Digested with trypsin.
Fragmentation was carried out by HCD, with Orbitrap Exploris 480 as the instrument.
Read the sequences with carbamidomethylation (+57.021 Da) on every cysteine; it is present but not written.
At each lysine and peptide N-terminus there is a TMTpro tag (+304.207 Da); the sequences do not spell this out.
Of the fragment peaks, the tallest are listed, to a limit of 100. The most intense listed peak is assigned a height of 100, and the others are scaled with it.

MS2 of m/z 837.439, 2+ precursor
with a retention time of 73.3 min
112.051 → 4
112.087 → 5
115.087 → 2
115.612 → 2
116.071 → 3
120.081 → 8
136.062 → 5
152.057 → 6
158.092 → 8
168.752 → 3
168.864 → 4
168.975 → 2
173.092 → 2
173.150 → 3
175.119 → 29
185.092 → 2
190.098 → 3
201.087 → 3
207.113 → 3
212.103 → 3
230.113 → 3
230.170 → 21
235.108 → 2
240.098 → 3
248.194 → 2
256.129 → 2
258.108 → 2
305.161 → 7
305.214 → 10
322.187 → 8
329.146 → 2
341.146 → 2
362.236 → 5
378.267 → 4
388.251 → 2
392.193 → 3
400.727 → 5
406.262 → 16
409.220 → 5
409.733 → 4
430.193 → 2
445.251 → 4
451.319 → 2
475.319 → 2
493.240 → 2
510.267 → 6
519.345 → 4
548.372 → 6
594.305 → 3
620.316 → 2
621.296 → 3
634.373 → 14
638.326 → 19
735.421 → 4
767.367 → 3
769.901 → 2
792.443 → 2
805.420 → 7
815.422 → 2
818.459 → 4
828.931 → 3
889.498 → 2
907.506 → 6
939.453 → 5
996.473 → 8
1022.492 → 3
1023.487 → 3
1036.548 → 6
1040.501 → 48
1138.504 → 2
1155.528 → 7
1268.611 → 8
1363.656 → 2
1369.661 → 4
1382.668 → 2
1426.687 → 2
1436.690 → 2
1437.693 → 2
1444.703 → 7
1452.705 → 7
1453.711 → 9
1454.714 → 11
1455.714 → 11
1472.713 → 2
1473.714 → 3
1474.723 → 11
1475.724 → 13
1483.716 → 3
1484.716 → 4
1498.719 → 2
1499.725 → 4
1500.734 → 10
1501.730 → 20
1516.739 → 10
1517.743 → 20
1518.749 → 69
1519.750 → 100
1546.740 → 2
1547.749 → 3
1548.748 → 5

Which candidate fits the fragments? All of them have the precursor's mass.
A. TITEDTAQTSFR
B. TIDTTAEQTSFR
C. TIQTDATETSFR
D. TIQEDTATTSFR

TIDTTAEQTSFR (B). Ion types: b and y; matched: 10 for A, 16 for B, 8 for C and 8 for D.

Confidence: 99%
Marked peaks: [(112.087, "immonium R-NH3"), (120.081, "immonium F"), (158.092, "y1-NH3"), (175.119, "y1"), (305.161, "y2-NH3"), (305.214, "intact tag"), (322.187, "y2"), (329.146, "int. AEQ"), (378.267, "a1"), (392.193, "y3-NH3"), (406.262, "b1"), (409.220, "y3"), (430.193, "int. TAEQ"), (493.240, "y4-NH3"), (510.267, "y4"), (519.345, "b2"), (620.316, "y5-H2O"), (621.296, "y5-NH3"), (634.373, "b3"), (638.326, "y5"), (735.421, "b4"), (767.367, "y6"), (818.459, "b5-H2O"), (828.931, "precursor-NH3++"), (889.498, "b6-H2O"), (907.506, "b6"), (939.453, "y8"), (1022.492, "y9-H2O"), (1023.487, "y9-H2O isotope"), (1036.548, "b7"), (1040.501, "y9"), (1138.504, "y10-NH3"), (1155.528, "y10"), (1268.611, "y11")]